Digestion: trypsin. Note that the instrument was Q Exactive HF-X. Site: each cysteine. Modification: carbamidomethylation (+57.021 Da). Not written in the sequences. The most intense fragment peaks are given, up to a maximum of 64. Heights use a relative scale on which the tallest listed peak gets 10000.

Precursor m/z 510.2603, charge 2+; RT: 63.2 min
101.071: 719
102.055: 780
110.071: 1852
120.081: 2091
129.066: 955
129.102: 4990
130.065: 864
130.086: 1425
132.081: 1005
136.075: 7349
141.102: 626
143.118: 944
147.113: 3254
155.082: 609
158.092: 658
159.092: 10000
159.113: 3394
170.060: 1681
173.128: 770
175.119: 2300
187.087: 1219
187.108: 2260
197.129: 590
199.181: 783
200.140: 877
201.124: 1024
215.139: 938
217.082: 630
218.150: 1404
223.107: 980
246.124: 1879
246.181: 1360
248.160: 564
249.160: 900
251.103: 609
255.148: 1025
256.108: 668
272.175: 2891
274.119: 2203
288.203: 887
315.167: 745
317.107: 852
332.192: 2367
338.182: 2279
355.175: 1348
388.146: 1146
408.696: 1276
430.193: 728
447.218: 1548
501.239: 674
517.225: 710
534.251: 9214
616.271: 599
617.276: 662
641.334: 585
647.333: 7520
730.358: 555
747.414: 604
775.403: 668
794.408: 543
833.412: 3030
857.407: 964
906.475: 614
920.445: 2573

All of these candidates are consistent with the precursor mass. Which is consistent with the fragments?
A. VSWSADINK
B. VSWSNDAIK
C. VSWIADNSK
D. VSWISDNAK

D fits best.

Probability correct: 99%
Identified fragments:
147.113  y1
218.150  y2
332.192  y3
447.218  y4
534.251  y5
647.333  y6
833.412  y7
920.445  y8
187.108  b2
129.102  y1-H2O
130.086  y1-NH3
200.140  y2-H2O
201.124  y2-NH3
315.167  y3-NH3
430.193  y4-NH3
517.225  y5-NH3
408.696  y7-NH3++
355.175  b3-H2O
159.113  a2
246.124  int. SW-CO
256.108  int. SW-H2O
274.119  int. SW
317.107  int. SDN
388.146  int. SDNA
159.092  imm W